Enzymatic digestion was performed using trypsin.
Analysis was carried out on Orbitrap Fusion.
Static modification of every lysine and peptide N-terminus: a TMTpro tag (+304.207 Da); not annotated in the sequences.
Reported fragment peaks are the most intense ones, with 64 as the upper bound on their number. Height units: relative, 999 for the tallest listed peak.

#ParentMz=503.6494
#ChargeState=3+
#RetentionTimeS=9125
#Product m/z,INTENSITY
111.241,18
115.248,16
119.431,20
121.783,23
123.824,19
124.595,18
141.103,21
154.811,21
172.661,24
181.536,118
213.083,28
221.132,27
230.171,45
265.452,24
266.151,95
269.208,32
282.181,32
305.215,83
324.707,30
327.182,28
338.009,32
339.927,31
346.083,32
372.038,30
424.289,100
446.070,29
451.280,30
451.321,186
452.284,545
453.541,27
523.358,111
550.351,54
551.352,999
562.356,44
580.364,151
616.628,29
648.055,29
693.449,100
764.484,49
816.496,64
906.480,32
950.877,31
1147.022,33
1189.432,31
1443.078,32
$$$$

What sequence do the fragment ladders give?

Given a precursor m/z of 503.6494 and a charge of 3+, the neutral mass equals 1507.926 Da.

The y ions, taken from the C-terminus, build up from water plus a proton (19.018):
y1 451.321: +432.303 = K(+304.21)
y2 580.364: +129.043 = E
y3 693.449: +113.085 = L/I
y4 764.484: +71.035 = A
Spacing between the final y ion and MH+: 744.45 = a gap, not read here

b ladder (N-terminus first), start = proton (1.007):
b1 452.284: +451.277 = F with the terminal +304.21
b2 551.352: +99.068 = V
b ion 816.496: +265.144 = a gap, not read here
(MH+ - H2O) less the final b ion: 674.43 = a gap, not read here

Across the two ladders, b 551.352 to the complement of y 764.484: 194.10 = maybe P + P

Reading, N- to C-terminus: FV<194.10>ALEK (unresolved stretches are given as masses). Mass does not tell L from I, so L stands for either.

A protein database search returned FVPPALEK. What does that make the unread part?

Gap 194.10 -> PP (194.106)
The peptide's calculated mass is 1507.926 Da.

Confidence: 99%
Interpreted peaks: b2 at 551.352; b1 at 452.284; y1 at 451.321; y2 at 580.364; a2 at 523.358; a1 at 424.289; y3 at 693.449; int(PPA) at 266.151; whole tag at 305.215; b5 at 816.496; y4 at 764.484; y2-H2O at 562.356; int(PAL) at 282.181